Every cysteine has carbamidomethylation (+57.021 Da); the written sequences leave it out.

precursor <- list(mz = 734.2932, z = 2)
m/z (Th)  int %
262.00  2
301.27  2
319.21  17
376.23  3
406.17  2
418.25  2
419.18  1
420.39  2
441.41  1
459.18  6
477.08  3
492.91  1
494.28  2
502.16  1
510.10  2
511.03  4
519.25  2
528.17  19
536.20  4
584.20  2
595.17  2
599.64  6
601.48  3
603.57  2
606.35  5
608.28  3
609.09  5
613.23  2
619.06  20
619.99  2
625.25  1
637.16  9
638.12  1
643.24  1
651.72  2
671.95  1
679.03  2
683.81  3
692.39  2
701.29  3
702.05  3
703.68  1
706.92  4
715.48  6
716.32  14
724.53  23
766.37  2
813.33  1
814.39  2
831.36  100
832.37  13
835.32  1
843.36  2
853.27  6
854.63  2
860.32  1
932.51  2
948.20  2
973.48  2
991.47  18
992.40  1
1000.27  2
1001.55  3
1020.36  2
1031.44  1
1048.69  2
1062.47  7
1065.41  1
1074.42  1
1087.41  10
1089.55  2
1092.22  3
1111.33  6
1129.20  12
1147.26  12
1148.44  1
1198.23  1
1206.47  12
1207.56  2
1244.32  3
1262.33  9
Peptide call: TCGSACPPTCSNR
Chance of being right: 99%
Modified residues: only the fixed ones
Theoretical neutral mass: 1466.5701 Da
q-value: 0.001
Measured neutral mass: 1466.572 Da
Order taken from the database: P7-T9, S11-R13
Peaks accounted for: 376.23 [y3] | 536.20 [y4] | 831.36 [y7] | 991.47 [y8] | 1062.47 [y9] | 1206.47 [y11] | 683.81 [y12 2+] | 319.21 [b3] | 406.17 [b4] | 477.08 [b5] | 1092.22 [b10] | 519.25 [y4-NH3] | 814.39 [y7-NH3] | 459.18 [b5-H2O] | 637.16 [b6 or y5] | 716.32 [y6-H2O or b7-H2O] | 832.37 [y7 M+1] | 992.40 [y8 M+1] | 1207.56 [y11 M+1]

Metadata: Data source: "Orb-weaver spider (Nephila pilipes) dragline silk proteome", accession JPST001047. Sample origin: Nephila pilipes. The sample: material: dragline silk. Peptides were generated by digestion with trypsin. Instrument used: LTQ Orbitrap. The fragment scans are low resolution (about ±0.5 m/z).